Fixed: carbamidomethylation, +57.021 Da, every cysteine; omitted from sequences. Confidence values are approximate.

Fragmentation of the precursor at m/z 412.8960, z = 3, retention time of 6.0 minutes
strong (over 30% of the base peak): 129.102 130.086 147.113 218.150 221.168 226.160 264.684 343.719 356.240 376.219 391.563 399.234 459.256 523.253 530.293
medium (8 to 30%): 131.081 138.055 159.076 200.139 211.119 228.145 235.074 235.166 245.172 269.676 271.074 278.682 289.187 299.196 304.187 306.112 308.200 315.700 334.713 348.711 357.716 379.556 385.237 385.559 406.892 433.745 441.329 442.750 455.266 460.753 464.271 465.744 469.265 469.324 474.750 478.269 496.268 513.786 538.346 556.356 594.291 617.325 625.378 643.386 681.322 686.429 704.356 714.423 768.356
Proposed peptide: ARKLSSAM[+15.9949]SAAK 0.99
Calculated mass: 1235.6656 Da
Error: +0.5 ppm
Explained intensity: 73%
Bonds covered: 10 of 11
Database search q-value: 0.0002
From protein: Malate dehydrogenase, cytoplasmic (MDH1, P40925)
Position in protein: 237-248
Taxon: Homo sapiens
Residues the ladder does not order: A1-R2
Peak assignments:
- y1-18, 129.102
- y1-17, 130.086
- int(SA-28), 131.081
- y1, 147.113
- int(SA), 159.076
- y2-18, 200.139
- b2-17, 211.119
- y2, 218.150
- b4-18(2+), 226.160
- b2, 228.145
- int(M[+15.9949]S), 235.074
- b4(2+), 235.166
- b5-18(2+), 269.676
- b5(2+), 278.682
- y3, 289.187
- int(SAM[+15.9949]), 306.112
- b7-18(2+), 348.711
- b3, 356.240
- b7(2+), 357.716
- y4, 376.219
- p-64(3+), 391.563
- p-18(3+), 406.892
- a4, 441.329
- y5-64, 459.256
- b9-18(2+), 465.744
- b4, 469.324
- b9(2+), 474.750
- y10-18(2+), 496.268
- y5, 523.253
- y6-64, 530.293
- b5-18, 538.346
- b5, 556.356
- y6, 594.291
- y7-64, 617.325
- b6-18, 625.378
- b6, 643.386
- y7, 681.322
- a7, 686.429
- y8-64, 704.356
- b7, 714.423
- y8, 768.356

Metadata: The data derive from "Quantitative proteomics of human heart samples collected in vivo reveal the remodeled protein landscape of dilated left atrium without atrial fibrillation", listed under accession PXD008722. The sample was obtained from Homo sapiens. The sample: material: right atrium biopsy; clinical group: mitral valve regurgitation; fraction: 1. Digestion protease: trypsin. MS instrument: Q Exactive | fragmentation: HCD.